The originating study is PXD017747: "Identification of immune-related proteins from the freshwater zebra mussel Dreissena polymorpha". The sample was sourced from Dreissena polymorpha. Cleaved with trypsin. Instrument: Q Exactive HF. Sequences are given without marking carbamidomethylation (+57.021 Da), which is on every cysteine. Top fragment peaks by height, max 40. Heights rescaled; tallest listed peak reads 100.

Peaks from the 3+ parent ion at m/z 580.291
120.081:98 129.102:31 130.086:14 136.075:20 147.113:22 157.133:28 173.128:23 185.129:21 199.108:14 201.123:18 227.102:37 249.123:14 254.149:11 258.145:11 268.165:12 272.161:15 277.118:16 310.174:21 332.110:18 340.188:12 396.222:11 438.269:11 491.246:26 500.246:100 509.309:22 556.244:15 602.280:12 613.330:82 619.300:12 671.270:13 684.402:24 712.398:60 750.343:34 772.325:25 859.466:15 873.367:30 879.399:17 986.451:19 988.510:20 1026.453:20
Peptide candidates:
1. LATVAAPELTTDDMYK, probability 99%
Mods: none
Monoisotopic mass: 1737.8495 Da
Intensity explained: 35%
Bonds covered: 8 of 15
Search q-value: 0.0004
Protein match: Uncharacterized protein (DPMN_026950, A0A9D4RET4)
Position in protein: 104-119
Species: Dreissena polymorpha
Observed mass: 1737.851 Da
Order taken from the database: L1-A2, T3-E8, D13-M14
Peak annotations: 129.102 = y1-H2O | 130.086 = y1-NH3 | 136.075 = Imm-Y | 147.113 = y1 | 157.133 = a2 | 185.129 = b2 | 254.149 = internal-ATV-H2O | 268.165 = b3-H2O | 272.161 = internal-ATV | 310.174 = y2 | 332.110 = internal-TDD | 340.188 = internal-PEL | 438.269 = b5-H2O | 509.309 = b6-H2O | 556.244 = y4 | 671.270 = y5 | 772.325 = y6 | 873.367 = y7 | 986.451 = y8